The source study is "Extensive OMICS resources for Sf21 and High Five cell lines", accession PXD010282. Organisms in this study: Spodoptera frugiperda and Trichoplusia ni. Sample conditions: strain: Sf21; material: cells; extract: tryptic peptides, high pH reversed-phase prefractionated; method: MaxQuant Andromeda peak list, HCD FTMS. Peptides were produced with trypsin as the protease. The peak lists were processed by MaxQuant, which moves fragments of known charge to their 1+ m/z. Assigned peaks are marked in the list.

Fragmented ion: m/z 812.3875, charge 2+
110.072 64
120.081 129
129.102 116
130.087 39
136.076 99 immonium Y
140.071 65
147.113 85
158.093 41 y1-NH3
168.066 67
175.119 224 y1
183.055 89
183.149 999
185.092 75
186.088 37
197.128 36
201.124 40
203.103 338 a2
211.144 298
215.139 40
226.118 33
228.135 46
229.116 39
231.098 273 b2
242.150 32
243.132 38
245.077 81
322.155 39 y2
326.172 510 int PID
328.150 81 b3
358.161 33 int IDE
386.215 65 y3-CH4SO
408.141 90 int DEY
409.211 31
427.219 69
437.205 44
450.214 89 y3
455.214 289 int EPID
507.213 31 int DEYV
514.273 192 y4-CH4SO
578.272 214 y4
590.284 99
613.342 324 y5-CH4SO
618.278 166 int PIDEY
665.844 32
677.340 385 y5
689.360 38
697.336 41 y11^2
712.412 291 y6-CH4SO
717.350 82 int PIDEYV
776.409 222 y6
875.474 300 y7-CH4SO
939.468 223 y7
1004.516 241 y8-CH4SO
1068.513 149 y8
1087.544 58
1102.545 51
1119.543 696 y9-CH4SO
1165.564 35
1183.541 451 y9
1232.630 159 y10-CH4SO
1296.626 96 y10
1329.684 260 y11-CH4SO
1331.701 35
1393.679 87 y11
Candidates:
1. TEPIDEYVVQQM[+15.9949]R, confident
Mods: oxidation on M12
Mass error: -0.4 ppm
Share of listed intensity explained: 70%
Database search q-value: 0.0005
Order not shown by the fragments: T1-E2